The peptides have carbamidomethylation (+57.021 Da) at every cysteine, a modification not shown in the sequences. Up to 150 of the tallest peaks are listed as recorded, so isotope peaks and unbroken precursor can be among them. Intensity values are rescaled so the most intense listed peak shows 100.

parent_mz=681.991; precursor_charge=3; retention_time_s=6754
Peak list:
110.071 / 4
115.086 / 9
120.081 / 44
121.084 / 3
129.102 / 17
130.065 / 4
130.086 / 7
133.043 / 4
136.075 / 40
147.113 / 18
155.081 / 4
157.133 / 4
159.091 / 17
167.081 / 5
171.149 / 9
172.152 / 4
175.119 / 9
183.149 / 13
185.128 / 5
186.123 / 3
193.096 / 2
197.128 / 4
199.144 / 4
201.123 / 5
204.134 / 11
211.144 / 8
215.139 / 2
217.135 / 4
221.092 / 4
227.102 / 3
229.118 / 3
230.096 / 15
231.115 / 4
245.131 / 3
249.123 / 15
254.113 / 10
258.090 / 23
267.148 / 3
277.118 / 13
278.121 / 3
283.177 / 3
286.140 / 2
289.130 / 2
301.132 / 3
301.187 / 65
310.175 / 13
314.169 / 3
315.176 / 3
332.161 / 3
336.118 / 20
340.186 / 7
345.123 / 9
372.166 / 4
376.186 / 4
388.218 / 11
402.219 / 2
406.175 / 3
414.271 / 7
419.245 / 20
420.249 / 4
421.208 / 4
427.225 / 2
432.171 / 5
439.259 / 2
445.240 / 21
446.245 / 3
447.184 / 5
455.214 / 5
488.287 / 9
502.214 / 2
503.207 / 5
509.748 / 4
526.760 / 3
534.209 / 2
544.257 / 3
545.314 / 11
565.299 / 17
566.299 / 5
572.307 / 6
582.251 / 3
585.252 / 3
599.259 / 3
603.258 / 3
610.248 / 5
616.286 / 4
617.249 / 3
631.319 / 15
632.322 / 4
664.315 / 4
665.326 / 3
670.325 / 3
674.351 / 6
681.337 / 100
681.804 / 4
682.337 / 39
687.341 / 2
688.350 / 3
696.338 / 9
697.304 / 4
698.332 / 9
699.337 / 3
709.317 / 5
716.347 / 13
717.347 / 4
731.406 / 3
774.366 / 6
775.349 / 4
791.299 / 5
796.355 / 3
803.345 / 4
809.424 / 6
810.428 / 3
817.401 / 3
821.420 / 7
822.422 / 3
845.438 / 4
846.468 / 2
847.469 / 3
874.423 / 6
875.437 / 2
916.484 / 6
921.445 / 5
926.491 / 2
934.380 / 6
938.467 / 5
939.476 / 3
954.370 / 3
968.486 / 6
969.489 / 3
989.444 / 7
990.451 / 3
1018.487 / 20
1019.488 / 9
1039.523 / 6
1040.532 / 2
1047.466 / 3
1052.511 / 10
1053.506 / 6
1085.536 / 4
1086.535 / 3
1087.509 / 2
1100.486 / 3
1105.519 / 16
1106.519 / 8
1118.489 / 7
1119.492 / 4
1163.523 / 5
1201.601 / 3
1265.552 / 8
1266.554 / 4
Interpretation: DKEETLPLEDGWWGPGSK
Match confidence: firm
Alternatives: n/a
Modifications: none; Molecular formula: C92H134N22O31; Bond coverage: 12 of 17; Protein match: Epoxide hydrolase 1 (Ephx1, Q9D379); Protein positions: 22-39; Organism: Mus musculus; Measured neutral mass: 2042.951 Da; Order not fixed by the main ion series: D1-E4, P15-S17
Explained peaks: 129.102: y_1-H2O | 130.086: y_1-NH3 | 147.113: y_1 | 159.091: Imm-W | 227.102: b_2-NH3 | 388.218: y_4 | 427.225: y_5-H2O | 445.240: y_5 | 446.245: y_5 M+1 | 502.214: b_4 | 585.252: b_5-H2O | 603.258: b_5 | 616.286: y_11++ | 631.319: y_6 | 632.322: y_6 M+1 | 688.350: a_6 | 698.332: b_6-H2O | 699.337: b_6-H2O M+1 | 716.347: b_6 | 717.347: b_6 M+1 | 817.401: y_7 | 874.423: y_8 | 989.444: y_9 | 990.451: y_9 M+1 | 1100.486: y_10-H2O | 1118.489: y_10 | 1119.492: y_10 M+1

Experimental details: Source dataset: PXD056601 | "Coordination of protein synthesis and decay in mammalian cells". Material from Mus musculus was analysed. Enzyme used for proteolysis: trypsin. How were the spectra acquired? On Orbitrap Exploris 480, using HCD.